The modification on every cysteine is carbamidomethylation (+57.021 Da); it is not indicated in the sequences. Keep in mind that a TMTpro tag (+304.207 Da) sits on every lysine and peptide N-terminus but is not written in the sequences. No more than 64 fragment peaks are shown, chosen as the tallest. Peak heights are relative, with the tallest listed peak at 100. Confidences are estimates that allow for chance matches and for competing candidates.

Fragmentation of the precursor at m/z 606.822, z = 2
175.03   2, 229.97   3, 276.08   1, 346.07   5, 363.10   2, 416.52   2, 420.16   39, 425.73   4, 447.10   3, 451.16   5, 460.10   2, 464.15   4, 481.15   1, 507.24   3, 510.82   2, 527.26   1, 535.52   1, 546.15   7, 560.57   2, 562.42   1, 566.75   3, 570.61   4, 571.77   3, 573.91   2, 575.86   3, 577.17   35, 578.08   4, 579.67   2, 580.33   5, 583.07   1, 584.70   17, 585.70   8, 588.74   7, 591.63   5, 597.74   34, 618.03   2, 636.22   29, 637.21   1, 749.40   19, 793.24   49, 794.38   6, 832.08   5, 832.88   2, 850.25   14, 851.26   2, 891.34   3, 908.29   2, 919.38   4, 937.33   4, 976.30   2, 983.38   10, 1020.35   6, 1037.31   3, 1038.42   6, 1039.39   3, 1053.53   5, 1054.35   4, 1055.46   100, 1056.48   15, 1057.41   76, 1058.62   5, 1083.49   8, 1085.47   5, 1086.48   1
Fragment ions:
175.03 → y1
276.08 → y2
363.10 → y3
464.15 → y4
577.17 → y5
793.24 → y7
420.16 → b1
507.24 → b2
636.22 → b3
749.40 → b4
850.25 → b5
937.33 → b6
1038.42 → b7
346.07 → y3-NH3
447.10 → y4-NH3
919.38 → b6-H2O
1020.35 → b7-H2O
597.74 → p-H2O^2
578.08 → y5 isotope
637.21 → b3 isotope
794.38 → y7 isotope
851.26 → b5 isotope
1039.39 → b7 isotope
Candidate sequences:
#1 DSEITSTR (almost certain)
Modified residues: only the fixed ones
Intensity explained: 45%
Organism: Homo sapiens
Observed mass: 1211.629 Da
Order taken from the database: none

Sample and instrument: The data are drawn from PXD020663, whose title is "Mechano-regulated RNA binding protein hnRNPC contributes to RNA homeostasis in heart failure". Source organism: Homo sapiens. Enzymatic digestion was performed using trypsin. Instrument and fragmentation method: Orbitrap Fusion Lumos, CID. MS2 resolution: low (0.5 m/z tolerance).